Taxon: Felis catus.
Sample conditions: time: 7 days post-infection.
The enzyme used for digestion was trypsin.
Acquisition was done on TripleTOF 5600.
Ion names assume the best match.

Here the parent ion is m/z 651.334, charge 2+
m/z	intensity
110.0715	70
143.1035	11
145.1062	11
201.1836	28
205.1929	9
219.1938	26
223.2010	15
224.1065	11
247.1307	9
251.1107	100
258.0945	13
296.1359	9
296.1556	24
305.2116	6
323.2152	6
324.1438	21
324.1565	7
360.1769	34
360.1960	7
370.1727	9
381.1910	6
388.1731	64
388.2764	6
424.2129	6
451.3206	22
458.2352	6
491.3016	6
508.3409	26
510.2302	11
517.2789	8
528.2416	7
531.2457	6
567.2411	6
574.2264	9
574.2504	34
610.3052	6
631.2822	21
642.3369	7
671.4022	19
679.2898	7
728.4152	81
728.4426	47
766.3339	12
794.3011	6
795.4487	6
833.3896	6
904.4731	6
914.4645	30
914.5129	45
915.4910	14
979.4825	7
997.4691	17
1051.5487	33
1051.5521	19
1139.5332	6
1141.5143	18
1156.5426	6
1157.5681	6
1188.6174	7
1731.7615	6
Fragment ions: 110.0715 immonium H; 251.1107 b2; 305.2116 whole tag; 324.1438 internal HW; 360.1769 a3; 388.1731 b3; 451.3206 y1; 508.3409 y2; 574.2504 b4; 631.2822 b5; 642.3369 parent-H2O(2+); 671.4022 y3; 728.4152 y4; 914.5129 y5; 1051.5521 y6; 1188.6174 y7
ID: (ac)-AHHWGYGK(itraq8)
P(correct): 0.99
PTMs: acetylation on the N-terminus and an iTRAQ 8-plex tag on K8
Formula: C54[13C]7H84N17[15N]O14
Theoretical neutral mass: 1300.6620 Da
Cleavages seen: 7 of 7
Protein match: Carbonic anhydrase (CA2, A0ABI7XXV4)
Location: 2-9
Observed mass: 1300.653 Da
Order not fixed by the main ion series: none